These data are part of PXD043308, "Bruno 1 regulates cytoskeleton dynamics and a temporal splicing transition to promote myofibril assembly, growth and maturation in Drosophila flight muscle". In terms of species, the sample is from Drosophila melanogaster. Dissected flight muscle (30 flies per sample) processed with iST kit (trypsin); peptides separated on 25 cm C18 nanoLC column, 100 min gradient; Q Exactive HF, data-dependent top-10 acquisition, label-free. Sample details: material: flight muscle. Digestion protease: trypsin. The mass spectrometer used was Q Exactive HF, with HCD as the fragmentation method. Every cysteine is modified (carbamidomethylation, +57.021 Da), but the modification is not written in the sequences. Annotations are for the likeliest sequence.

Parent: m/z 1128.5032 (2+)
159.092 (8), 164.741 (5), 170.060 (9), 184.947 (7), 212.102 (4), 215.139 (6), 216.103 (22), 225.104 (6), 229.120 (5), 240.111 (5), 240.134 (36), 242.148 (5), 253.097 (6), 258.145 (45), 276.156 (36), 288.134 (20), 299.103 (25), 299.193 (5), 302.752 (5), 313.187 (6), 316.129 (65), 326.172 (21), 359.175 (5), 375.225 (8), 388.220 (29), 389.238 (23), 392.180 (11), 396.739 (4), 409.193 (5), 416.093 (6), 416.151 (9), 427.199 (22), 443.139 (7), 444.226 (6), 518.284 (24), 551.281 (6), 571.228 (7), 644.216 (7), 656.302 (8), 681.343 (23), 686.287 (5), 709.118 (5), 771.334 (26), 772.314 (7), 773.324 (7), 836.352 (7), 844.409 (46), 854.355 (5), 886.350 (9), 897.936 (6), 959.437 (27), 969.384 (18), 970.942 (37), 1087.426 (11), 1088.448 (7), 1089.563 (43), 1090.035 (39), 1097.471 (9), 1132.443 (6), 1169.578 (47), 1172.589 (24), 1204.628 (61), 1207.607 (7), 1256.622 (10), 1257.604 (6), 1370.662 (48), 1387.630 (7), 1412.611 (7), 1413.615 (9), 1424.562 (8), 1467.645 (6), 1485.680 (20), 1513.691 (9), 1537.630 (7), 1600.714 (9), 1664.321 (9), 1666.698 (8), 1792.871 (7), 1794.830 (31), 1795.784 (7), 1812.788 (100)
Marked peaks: 1812.788 [y16], 316.129 [b2], 1370.662 [y12], 1169.578 [y9], 844.409 [y6], 258.145 [y2-H2O], 970.942 [y17^2], 276.156 [y2], 959.437 [y7], 771.334 [b6], 518.284 [y4], 681.343 [y5], 389.238 [y3], 427.199 [b3-NH3], 326.172 [internal PID], 1485.680 [y13], 288.134 [a2], 1087.426 [b10], 392.180 [internal IDY], 1256.622 [y10], 1413.615 [b13 13C], 886.350 [b7], 1600.714 [y14], 656.302 [b5], 159.092 [Imm-W], 443.139 [internal PDDD], 1795.784 [y16-NH3], 1412.611 [b13], 444.226 [b3], 1467.645 [y13-H2O], 229.120 [internal ID]
Best hit: WEKPDDDGGSPIDYYEIEK (confidence 99%)
Chemical formula: C101H142N22O37; Calculated mass: 2254.9906 Da; Precursor mass error: +0.5 ppm; Bonds covered: 13 of 18; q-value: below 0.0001; Species: Drosophila melanogaster; Residues whose order the peaks leave open: W1-E2, P4-D5, P11-I12, E18-K19